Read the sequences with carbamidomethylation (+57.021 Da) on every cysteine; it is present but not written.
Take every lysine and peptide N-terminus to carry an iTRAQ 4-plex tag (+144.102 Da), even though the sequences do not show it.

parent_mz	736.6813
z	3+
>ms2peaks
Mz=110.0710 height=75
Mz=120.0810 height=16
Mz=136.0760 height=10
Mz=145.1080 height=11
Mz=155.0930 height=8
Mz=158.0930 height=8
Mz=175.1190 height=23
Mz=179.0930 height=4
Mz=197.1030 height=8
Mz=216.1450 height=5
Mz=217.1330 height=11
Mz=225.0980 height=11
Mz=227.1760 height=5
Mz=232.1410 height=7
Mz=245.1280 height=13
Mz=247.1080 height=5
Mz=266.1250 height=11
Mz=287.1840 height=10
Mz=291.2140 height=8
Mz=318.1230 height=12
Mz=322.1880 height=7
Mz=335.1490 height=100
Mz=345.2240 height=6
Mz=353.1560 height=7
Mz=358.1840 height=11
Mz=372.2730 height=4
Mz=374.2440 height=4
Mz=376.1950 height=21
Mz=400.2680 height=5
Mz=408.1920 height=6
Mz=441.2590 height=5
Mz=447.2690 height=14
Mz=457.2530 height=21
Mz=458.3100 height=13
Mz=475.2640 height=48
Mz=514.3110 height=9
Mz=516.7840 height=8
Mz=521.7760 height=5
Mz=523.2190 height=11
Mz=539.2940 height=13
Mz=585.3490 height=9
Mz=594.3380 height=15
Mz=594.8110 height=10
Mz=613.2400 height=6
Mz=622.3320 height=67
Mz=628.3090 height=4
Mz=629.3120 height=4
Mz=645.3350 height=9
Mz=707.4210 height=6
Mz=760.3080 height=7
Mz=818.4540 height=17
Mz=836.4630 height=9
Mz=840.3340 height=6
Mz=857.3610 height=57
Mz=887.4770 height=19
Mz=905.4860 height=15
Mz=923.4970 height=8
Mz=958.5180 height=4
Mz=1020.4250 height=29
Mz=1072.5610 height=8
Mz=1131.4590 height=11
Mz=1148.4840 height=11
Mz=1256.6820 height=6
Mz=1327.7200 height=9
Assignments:
m/z 110.0710: Imm-H
m/z 120.0810: Imm-F
m/z 136.0760: Imm-Y
m/z 145.1080: whole tag
m/z 158.0930: y1-NH3+
m/z 175.1190: y1+
m/z 197.1030: int SH-CO
m/z 217.1330: int PF-CO
m/z 225.0980: int SH
m/z 232.1410: b1+
m/z 245.1280: int PF
m/z 266.1250: int HQ
m/z 318.1230: y2-NH3+
m/z 335.1490: y2+
m/z 353.1560: int SHQ
m/z 358.1840: b3-H2O+
m/z 376.1950: b3+
m/z 408.1920: int YPF
m/z 447.2690: a4+
m/z 457.2530: b4-H2O+
m/z 475.2640: b4+
m/z 521.7760: b9-H2O++
m/z 523.2190: int PFYD
m/z 594.3380: a5+
m/z 594.8110: b10++
m/z 613.2400: y4+
m/z 622.3320: b5+
m/z 760.3080: y5+
m/z 818.4540: b7-H2O+
m/z 836.4630: b7+
m/z 840.3340: y6-NH3+
m/z 857.3610: y6+
m/z 905.4860: b8-H2O+
m/z 923.4970: b8+
m/z 1020.4250: y7+
m/z 1131.4590: y8-NH3+
m/z 1148.4840: y8+
Best candidate: SGSVFLTSHQYPFYDCR (firm)
Elemental formula: C97[13C]3H142N25[15N]O29S
Monoisotopic mass: 2207.0228 Da
Matched intensity: 79%
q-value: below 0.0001
Precursor neutral mass: 2207.022 Da
Residues whose order the peaks leave open: G2-S3, L6-T7, Y14-D15

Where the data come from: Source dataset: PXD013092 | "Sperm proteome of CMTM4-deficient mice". Sample from Mus musculus. Recorded for this sample: material: sperm; itraq mix: Cmtm4 knockout and wild type. Enzymatic digestion was performed using trypsin. Spectrometer: Q Exactive.